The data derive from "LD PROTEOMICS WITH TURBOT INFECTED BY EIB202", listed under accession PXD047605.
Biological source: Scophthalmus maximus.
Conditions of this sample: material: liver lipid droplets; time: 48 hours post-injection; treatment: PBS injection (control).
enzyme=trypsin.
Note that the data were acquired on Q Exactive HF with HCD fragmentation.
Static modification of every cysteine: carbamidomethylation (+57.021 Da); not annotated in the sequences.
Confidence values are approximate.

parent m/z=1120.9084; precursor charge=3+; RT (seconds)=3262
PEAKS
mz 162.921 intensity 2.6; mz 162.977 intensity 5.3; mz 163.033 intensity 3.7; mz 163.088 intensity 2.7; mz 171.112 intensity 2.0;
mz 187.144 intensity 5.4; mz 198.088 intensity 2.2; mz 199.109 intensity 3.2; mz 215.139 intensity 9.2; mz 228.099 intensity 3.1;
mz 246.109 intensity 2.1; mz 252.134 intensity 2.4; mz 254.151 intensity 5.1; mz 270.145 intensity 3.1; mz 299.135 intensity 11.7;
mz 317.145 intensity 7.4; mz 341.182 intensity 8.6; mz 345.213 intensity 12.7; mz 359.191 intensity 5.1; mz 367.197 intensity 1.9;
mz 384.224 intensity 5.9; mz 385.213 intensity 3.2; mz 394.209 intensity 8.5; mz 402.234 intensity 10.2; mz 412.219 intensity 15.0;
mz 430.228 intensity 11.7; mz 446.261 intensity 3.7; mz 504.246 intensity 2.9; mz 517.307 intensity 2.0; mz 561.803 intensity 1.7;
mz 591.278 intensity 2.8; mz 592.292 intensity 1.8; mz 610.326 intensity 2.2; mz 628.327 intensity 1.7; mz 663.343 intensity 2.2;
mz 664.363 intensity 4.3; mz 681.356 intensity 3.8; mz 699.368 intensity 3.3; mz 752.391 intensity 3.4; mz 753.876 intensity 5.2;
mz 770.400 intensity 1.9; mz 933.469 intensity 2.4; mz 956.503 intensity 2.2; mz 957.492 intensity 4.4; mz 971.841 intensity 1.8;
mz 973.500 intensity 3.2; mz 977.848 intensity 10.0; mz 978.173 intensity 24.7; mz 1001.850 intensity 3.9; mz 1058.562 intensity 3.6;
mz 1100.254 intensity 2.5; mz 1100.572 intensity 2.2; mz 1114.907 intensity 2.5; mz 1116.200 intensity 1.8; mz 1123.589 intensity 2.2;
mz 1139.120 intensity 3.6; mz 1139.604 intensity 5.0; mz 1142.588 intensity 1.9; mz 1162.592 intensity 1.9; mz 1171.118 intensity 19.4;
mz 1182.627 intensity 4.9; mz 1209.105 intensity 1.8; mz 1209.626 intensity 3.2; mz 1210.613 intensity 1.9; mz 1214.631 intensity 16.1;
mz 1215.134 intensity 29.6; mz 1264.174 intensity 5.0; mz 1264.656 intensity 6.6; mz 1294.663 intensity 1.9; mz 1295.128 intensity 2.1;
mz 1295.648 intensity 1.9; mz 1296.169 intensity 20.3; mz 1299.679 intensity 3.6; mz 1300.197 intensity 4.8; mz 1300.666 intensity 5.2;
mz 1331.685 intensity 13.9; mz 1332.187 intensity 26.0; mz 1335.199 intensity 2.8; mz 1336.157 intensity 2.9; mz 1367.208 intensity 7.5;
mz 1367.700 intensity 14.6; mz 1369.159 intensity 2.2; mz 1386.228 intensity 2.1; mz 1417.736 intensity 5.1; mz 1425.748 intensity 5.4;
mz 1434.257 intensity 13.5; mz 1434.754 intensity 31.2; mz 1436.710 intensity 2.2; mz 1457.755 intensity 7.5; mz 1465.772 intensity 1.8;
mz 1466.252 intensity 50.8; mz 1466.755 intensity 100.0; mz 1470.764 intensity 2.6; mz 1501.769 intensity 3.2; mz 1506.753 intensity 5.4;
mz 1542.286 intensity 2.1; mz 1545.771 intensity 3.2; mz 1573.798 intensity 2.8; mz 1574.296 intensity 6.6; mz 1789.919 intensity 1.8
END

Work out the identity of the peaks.
| m/z | ion |
|---|---|
| 345.21 | y3 +PTK |
| 446.26 | y4 +T |
| 517.31 | y5 +A |
| 664.36 | y6 +F |
| 561.80 | y10++ |
| 1209.63 | y11 +S |
| 1506.75 | y14 +PAE |
| 753.88 | y14++ |
| 1789.92 | y17 +PSV |
| 973.50 | y18++ +R |
| 1058.56 | y20++ +GL |
| 1171.12 | y22++ +PQ |
| 1214.63 | y23++ +S |
| 1296.17 | y24++ +Y |
| 1331.69 | y25++ +A |
| 1367.21 | y26++ +A |
| 1417.74 | y27++ +T |
| 1466.25 | y28++ +P |
| 1501.77 | y29++ +A |
| 1573.80 | y31++ +GS |
| 215.14 | b2 +LT |
| 359.19 | b4 +GS |
| 430.23 | b5 +A |
| 628.33 | b7 +PT |
| 699.37 | b8 +A |
| 770.40 | b9 +A |
| 933.47 | b10 +Y |
| 1139.12 | y22-CH4SO++ |
| 1162.59 | y22-NH3++ |
| 1182.63 | y23-CH4SO++ |
| 1299.68 | y25-CH4SO++ |
| 1335.20 | y26-CH4SO++ |
| 1434.26 | y28-CH4SO++ |
| 1457.76 | y28-NH3++ |
| 254.15 | b3-H2O |
| 341.18 | b4-H2O |
| 412.22 | b5-H2O |
| 610.33 | b7-H2O |
| 681.36 | b8-H2O |
| 752.39 | b9-H2O |
| 1210.61 | b25-NH3++ |
| 187.14 | a2 |
| 402.23 | a5 |
| 1114.91 | prec-H2O+++ |
| 228.10 | int(TGS-H2O) |
| 246.11 | int(TGS) |
| 252.13 | int(APT-H2O) |
| 270.15 | int(APT) |
| 317.15 | int(TGSA) |
| 504.25 | int(PTAAY) |
| 591.28 | int(PTAAYS) |
| 1215.13 | y23++ iso1 |
| 1332.19 | y25++ iso1 |
| 1367.70 | y26++ iso1 |
| 1434.75 | y28-CH4SO++ iso1 |
| 1466.76 | y28++ iso1 |
| 1574.30 | y31++ iso1 |

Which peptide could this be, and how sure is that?
LTGSAPTAAYSPQGLRPSVPAESPTM[+15.9949]IFATPTK
Match confidence: high, 99%

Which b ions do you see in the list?
b2, b4, b5, b7, b8, b9 and b10.